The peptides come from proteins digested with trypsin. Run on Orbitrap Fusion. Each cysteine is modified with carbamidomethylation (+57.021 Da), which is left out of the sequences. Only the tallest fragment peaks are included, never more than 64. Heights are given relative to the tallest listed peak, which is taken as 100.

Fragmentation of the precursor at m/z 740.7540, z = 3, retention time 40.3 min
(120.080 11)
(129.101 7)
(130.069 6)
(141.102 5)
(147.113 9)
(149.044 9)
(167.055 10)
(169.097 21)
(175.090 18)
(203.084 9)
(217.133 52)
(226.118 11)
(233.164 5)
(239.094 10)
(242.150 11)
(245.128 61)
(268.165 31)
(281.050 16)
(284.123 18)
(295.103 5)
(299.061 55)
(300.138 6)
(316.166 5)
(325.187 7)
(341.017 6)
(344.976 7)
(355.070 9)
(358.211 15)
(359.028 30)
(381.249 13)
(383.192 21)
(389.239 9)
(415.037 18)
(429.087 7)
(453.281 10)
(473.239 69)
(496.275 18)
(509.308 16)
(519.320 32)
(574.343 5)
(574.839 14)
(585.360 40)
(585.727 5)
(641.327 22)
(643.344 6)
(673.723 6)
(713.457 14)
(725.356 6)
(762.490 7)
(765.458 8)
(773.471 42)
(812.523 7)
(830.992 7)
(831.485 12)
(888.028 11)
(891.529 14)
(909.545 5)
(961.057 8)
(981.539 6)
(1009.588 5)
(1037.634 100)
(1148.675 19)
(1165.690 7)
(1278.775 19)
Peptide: MAPFLDPAVIQPQVKPVLEK (prob. 99%)
Formula: C104H170N24O27S
Precursor error: +0.6 ppm
Backbone bonds with an ion: 11 of 19
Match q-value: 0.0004
Neutral mass: 2219.240 Da
Order not fixed by the main ion series: M1-A2, F4-D6, P7-V9, P12-Q13, P16-V17, L18-E19
Fragment ions:
(120.080 11) <imm(F)>
(129.101 7) <y1-H2O>
(130.069 6) <y2-NH3++>
(141.102 5) <?>
(147.113 9) <y1>
(149.044 9) <?>
(167.055 10) <?>
(169.097 21) <?>
(175.090 18) <a2>
(203.084 9) <b2>
(217.133 52) <?>
(226.118 11) <?>
(233.164 5) <?>
(239.094 10) <?>
(242.150 11) <?>
(245.128 61) <?>
(268.165 31) <internal PAV>
(281.050 16) <?>
(284.123 18) <internal DPA>
(295.103 5) <?>
(299.061 55) <?>
(300.138 6) <b3>
(316.166 5) <internal APF>
(325.187 7) <internal PQV>
(341.017 6) <?>
(344.976 7) <?>
(355.070 9) <?>
(358.211 15) <internal PFL>
(359.028 30) <?>
(381.249 13) <internal PAVI>
(383.192 21) <internal DPAV>
(389.239 9) <y3>
(415.037 18) <?>
(429.087 7) <?>
(453.281 10) <internal PQVK>
(473.239 69) <internal PFLD>
(496.275 18) <?>
(509.308 16) <internal PAVIQ>
(519.320 32) <y9++>
(574.343 5) <y10-H2O++>
(574.839 14) <y10-NH3++>
(585.360 40) <y5>
(585.727 5) <?>
(641.327 22) <internal PFLDPA>
(643.344 6) <?>
(673.723 6) <?>
(713.457 14) <y6>
(725.356 6) <?>
(762.490 7) <?>
(765.458 8) <?>
(773.471 42) <y14++>
(812.523 7) <y7>
(830.992 7) <?>
(831.485 12) <?>
(888.028 11) <?>
(891.529 14) <?>
(909.545 5) <?>
(961.057 8) <y17++>
(981.539 6) <?>
(1009.588 5) <y18++>
(1037.634 100) <y9>
(1148.675 19) <y10-NH3>
(1165.690 7) <y10>
(1278.775 19) <y11>